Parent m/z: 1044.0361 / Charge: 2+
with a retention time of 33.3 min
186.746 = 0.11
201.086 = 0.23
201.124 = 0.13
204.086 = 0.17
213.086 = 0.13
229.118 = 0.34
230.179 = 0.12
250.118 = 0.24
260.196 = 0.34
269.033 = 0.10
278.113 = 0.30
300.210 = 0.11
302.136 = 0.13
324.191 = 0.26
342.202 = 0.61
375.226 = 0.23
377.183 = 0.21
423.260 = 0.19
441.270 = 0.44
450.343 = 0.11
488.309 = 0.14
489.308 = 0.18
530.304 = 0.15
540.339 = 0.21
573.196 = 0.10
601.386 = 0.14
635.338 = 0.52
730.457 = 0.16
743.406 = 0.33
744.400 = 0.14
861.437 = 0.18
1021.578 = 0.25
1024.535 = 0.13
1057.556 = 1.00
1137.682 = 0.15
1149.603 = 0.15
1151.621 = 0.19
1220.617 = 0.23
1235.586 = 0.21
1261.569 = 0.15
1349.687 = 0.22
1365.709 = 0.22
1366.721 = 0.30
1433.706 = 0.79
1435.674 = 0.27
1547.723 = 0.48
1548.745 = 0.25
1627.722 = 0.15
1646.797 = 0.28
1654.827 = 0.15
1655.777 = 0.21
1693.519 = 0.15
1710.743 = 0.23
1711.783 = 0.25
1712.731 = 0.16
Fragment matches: 342.202 (b3); 635.338 (y5); 1547.723 (y14); 441.270 (b4); 229.118 (b2); 260.196 (y2); 1646.797 (y15); 324.191 (b3-H2O); 1220.617 (b12-H2O); 1235.586 (y11); 540.339 (b5); 423.260 (y3); 201.124 (a2)
Peptide matches:
1. EVLVVNPTGSNQVDPDYLK [very strong, 99%]
Modified residues: none
Theoretical neutral mass: 2086.0582 Da
Precursor mass error: -0.3 ppm
Matched intensity: 32%
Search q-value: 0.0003
Residues the ladder does not order: E1-V2, N6-T8, G9-D14, P15-D16, L18-K19
Another precursor seems to contribute: NYVDMDEYPVTTELQNR [z=2] - 278.113 (b2); 377.183 (b3); 530.304 (y4); 861.437 (y7); 1057.556 (y9)

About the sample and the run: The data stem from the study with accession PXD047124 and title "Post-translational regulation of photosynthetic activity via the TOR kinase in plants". Organism: Nicotiana benthamiana. Sample details: material: leaf; treatment: biotin labelling; time: 30 min; extract: streptavidin enrichment of biotinylated proteins. Cleavage enzyme: trypsin. Setup: Q Exactive, HCD.